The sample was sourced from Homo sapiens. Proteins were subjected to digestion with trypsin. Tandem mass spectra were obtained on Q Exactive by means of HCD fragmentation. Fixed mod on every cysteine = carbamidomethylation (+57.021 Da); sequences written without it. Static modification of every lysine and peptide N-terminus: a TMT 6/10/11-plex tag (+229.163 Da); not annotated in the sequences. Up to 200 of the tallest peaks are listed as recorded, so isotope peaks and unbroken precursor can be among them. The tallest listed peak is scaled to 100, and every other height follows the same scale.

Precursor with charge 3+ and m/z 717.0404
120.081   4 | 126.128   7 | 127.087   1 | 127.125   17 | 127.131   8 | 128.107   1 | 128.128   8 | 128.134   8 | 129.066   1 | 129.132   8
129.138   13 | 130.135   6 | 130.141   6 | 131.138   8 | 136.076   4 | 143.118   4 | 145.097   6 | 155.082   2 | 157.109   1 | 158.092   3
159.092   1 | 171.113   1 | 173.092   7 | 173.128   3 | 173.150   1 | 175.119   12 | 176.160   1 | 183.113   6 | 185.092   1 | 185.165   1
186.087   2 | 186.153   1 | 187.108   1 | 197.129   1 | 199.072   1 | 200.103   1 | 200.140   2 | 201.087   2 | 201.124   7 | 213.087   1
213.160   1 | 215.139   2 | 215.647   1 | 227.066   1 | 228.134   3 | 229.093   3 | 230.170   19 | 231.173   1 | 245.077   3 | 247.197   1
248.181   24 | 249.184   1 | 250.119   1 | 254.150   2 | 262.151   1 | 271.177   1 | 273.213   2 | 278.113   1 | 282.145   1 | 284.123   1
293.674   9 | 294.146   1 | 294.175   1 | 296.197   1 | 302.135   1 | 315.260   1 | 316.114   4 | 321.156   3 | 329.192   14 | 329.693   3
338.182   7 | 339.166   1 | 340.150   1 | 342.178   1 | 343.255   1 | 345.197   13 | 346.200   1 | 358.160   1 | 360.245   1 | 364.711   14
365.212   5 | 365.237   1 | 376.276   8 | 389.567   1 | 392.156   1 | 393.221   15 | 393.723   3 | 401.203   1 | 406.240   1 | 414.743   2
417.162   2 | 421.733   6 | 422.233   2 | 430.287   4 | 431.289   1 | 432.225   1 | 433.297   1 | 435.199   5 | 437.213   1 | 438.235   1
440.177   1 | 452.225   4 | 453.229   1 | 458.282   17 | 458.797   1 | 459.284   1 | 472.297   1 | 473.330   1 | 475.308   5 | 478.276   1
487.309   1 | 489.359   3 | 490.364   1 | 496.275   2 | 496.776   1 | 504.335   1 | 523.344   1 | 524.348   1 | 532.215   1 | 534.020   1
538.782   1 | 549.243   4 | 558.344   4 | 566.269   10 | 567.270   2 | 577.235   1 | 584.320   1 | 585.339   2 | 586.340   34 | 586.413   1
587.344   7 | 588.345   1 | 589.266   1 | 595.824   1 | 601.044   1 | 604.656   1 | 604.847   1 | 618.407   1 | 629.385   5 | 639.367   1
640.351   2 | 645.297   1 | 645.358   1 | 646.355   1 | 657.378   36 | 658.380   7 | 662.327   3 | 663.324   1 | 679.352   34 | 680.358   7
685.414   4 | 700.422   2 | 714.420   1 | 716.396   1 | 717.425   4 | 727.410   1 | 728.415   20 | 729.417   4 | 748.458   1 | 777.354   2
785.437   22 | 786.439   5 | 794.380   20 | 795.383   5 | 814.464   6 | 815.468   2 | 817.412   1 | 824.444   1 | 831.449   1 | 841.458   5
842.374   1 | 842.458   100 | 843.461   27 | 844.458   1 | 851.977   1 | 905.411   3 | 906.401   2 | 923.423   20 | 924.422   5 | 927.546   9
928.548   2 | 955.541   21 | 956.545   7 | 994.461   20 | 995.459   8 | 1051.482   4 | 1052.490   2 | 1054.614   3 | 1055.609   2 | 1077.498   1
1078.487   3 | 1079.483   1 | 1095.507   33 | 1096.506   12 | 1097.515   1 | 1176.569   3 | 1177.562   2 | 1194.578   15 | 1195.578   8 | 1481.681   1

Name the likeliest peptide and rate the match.
DIQAAGGIVTAEDLNNYR
ID confidence: 99%

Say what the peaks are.
126.128 reporter, 127.125 reporter, 127.131 reporter, 128.128 reporter, 128.134 reporter, 129.066 int. AG, 129.132 reporter, 129.138 reporter, 130.135 reporter, 130.141 reporter, 131.138 reporter, 136.076 imm Y, 143.118 int. GI-CO, 145.097 int. TA-CO, 155.082 int. TA-H2O, 157.109 y1-H2O+, 158.092 y1-NH3+, 171.113 int. GI, 173.092 int. TA, 173.128 int. VT-CO, 175.119 y1+, 183.113 int. VT-H2O, 185.165 int. IV-CO, 186.087 int. AGG, 200.103 int. QA, 200.140 int. LN-CO, 201.087 int. AE, 201.124 int. VT, 213.160 int. IV, 227.066 int. ED-H2O, 228.134 int. LN, 229.093 int. NN, 230.170 intact tag, 231.173 intact tag isotope, 245.077 int. ED, 250.119 int. NY-CO, 278.113 int. NY, 284.123 int. TAE-H2O, 302.135 int. TAE, 316.114 int. AED, 321.156 y2-NH3+, 338.182 y2+, 340.150 int. EDL-H2O, 342.178 int. LNN, 345.197 b1+, 346.200 b1+ isotope, 358.160 int. EDL, 392.156 int. NNY, 401.203 int. VTAE, 417.162 int. TAED, 430.287 a2+, 431.289 a2+ isotope, 435.199 y3-NH3+, 452.225 y3+, 453.229 y3+ isotope, 458.282 b2+, 459.284 b2+ isotope, 549.243 y4-NH3+, 558.344 a3+, 566.269 y4+, 567.270 y4+ isotope, 586.340 b3+, 587.344 b3+ isotope, 588.345 b3+ 2nd isotope, 629.385 a4+, 639.367 b4-H2O+, 640.351 b4-NH3+, 657.378 b4+, 658.380 b4+ isotope, 662.327 y5-NH3+, 679.352 y5+, 680.358 y5+ isotope, 700.422 a5+, 728.415 b5+, 729.417 b5+ isotope, 777.354 y6-NH3+, 785.437 b6+, 786.439 b6+ isotope, 794.380 y6+, 795.383 y6+ isotope, 814.464 a7+, 815.468 a7+ isotope, 824.444 b7-H2O+, 842.458 b7+, 843.461 b7+ isotope, 844.458 b7+ 2nd isotope, 905.411 y7-H2O+, 906.401 y7-NH3+, 923.423 y7+, 924.422 y7+ isotope, 927.546 a8+, 928.548 a8+ isotope, 955.541 b8+, 956.545 b8+ isotope, 994.461 y8+, 995.459 y8+ isotope, 1054.614 b9+, 1055.609 b9+ isotope, 1077.498 y9-H2O+, 1078.487 y9-NH3+, 1079.483 y9-NH3+ isotope, 1095.507 y9+, 1096.506 y9+ isotope, 1097.515 y9+ 2nd isotope, 1176.569 y10-H2O+, 1177.562 y10-H2O+ isotope, 1194.578 y10+, 1195.578 y10+ isotope

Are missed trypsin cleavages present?
None present.